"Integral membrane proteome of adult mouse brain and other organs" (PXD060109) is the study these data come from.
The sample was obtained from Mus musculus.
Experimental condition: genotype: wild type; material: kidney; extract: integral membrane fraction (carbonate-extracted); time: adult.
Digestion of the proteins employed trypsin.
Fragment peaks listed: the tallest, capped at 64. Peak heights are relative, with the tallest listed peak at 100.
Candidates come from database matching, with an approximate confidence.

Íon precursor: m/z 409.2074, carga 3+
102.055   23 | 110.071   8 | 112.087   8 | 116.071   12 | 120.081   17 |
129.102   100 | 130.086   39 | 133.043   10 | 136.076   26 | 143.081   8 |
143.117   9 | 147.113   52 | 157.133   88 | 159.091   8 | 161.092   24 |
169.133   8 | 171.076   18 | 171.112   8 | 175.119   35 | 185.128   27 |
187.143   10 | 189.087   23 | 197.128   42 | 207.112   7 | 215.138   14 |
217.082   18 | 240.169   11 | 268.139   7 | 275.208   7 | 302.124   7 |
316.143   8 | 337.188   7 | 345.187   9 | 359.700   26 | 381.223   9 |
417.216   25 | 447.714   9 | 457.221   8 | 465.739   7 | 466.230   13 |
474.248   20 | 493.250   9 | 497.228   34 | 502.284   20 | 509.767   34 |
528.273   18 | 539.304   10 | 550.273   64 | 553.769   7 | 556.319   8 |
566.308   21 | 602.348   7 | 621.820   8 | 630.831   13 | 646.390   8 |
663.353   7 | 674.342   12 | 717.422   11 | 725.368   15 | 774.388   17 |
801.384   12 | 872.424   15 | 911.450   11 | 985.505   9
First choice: VSQWADNHLR 90%
Modified residues: none
Intensity explained: 9%
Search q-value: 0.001
Protein: Protein C3orf33 homolog (Q8BN57)
Residues: 26-35
Observed mass: 1224.600 Da
Residues whose order the peaks leave open: V1-Q3, A5-D6, N7-L9
Peak identities: y1 = 175.119, y4 = 539.304, y6 = 725.368, y7 = 911.450, y7-NH3²⁺ = 447.714, imm H = 110.071, imm R-NH3 = 112.087, imm W = 159.091